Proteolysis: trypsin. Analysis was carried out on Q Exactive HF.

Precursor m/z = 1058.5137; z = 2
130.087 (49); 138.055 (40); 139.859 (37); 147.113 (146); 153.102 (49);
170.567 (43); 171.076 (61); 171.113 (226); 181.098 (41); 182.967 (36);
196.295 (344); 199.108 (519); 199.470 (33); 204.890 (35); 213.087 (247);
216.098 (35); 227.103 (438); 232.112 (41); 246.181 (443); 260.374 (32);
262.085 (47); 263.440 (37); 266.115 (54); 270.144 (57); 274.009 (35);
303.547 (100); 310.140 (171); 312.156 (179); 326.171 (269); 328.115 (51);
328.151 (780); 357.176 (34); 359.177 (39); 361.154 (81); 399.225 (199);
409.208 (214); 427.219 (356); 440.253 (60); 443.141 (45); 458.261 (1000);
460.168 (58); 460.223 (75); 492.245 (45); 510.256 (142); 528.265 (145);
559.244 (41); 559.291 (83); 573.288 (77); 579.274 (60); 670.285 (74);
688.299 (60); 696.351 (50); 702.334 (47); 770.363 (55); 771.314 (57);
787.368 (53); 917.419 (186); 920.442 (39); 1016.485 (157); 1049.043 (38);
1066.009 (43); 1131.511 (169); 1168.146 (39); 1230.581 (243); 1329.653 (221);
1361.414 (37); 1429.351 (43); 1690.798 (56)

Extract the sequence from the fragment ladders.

The precursor appears at m/z 1058.5137 with charge 2+; its neutral mass is 2115.013 Da.

Series: y; read from: C-terminus; start: water plus a proton (19.018):
y1 147.113: +128.095 = K
y2 246.181: +99.068 = V
y4 458.261: +212.080 = a gap, perhaps D + P
y5 573.288: +115.027 = tentatively D
y6 702.334: +129.046 = E
y8 917.419: +215.085 = a gap, perhaps N + T, or Q + S
y9 1016.485: +99.066 = V
y10 1131.511: +115.026 = D
y11 1230.581: +99.070 = V
y12 1329.653: +99.072 = V
MH+ - last y ion: 786.37 = a gap, left open

b-ion ladder, read starting at the N-terminus, from a single proton (1.007):
b2 199.108: +198.101 = a gap, perhaps P + T
b3 328.151: +129.043 = E
b4 427.219: +99.068 = V
b5 528.265: +101.046 = T
b6 688.299: +160.034 = C(+57.02)
b7 787.368: +99.069 = V

From these steps alone: [gap 198.101]EVTC[Carbamidomethyl]VVVDV[gap 215.085]E[gap 115.027][gap 212.080]VK.

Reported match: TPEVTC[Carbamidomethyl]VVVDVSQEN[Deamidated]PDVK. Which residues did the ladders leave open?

198.101: TP, 198.100 by calculation
215.085: SQ, 215.091 by calculation
115.027: N[Deamidated], 115.027 by calculation
212.080: PD, 212.080 by calculation
Its calculated mass is 2115.004 Da, and the precursor gives 2115.013.

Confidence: 99%
Annotated peaks: 458.261 y4+ | 328.151 b3+ | 199.108 b2+ | 246.181 y2+ | 227.103 internal PE | 427.219 b4+ | 326.171 internal PEV | 213.087 internal N[Deamidated]P | 1230.581 y11+ | 171.113 a2+ | 1329.653 y12+ | 409.208 b4-H2O+ | 399.225 a4+ | 917.419 y8+ | 312.156 internal PDV | 310.140 b3-H2O+ | 1131.511 y10+ | 1016.485 y9+ | 147.113 y1+ | 528.265 b5+ | 510.256 b5-H2O+ | 361.154 internal VTC[Carbamidomethyl] | 573.288 y5+ | 460.223 internal VTC[Carbamidomethyl]V | 670.285 b6-H2O+ | 688.299 b6+ | 440.253 y4-H2O+ | 460.168 internal SQEN[Deamidated] | 787.368 b7+ | 328.115 internal N[Deamidated]PD | 130.087 y1-NH3+ | 702.334 y6+ | 262.085 internal TC[Carbamidomethyl] | 181.098 b2-H2O+ | 359.177 internal C[Carbamidomethyl]VV | 216.098 internal SQ